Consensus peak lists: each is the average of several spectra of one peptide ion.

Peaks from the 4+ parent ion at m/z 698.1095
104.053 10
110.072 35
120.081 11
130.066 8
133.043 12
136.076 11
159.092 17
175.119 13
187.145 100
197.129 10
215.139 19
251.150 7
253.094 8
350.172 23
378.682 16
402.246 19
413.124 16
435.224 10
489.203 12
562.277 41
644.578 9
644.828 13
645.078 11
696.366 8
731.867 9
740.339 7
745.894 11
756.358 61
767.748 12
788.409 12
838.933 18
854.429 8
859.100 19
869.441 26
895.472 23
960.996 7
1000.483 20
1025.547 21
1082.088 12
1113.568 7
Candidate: TIC[Carbamidomethyl]DHLAVLRPDVWLMIGHC[Carbamidomethyl]GGLR
Estimated confidence: 99%
Mods: carbamidomethylation on C3 and carbamidomethylation on C20; Chemical formula: C122H197N37O32S3; Calculated mass: 2788.4088 Da; Intensity explained: 88%
Explained peaks: 104.053 -> immonium M, 110.072 -> immonium H, 133.043 -> immonium C(cam), 159.092 -> immonium W, 175.119 -> y1, 187.145 -> a2, 197.129 -> b2-18, 215.139 -> b2, 251.150 -> int HL, 253.094 -> int DH, 350.172 -> y6^2, 378.682 -> y7^2, 402.246 -> y4, 413.124 -> int C[Carbamidomethyl]DH, 435.224 -> y8^2, 562.277 -> y5, 644.578 -> y22^4, 644.828 -> y22^4 isotope, 645.078 -> y22^4 2nd isotope, 696.366 -> b12^2, 740.339 -> b6, 745.894 -> b13^2, 756.358 -> y7, 838.933 -> b14^2, 859.100 -> y22^3, 869.441 -> y8, 895.472 -> b15^2, 960.996 -> b16^2, 1000.483 -> y9, 1025.547 -> y18^2, 1082.088 -> y19^2, 1113.568 -> y10

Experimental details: Derived from Escherichia coli. These are HCD spectra.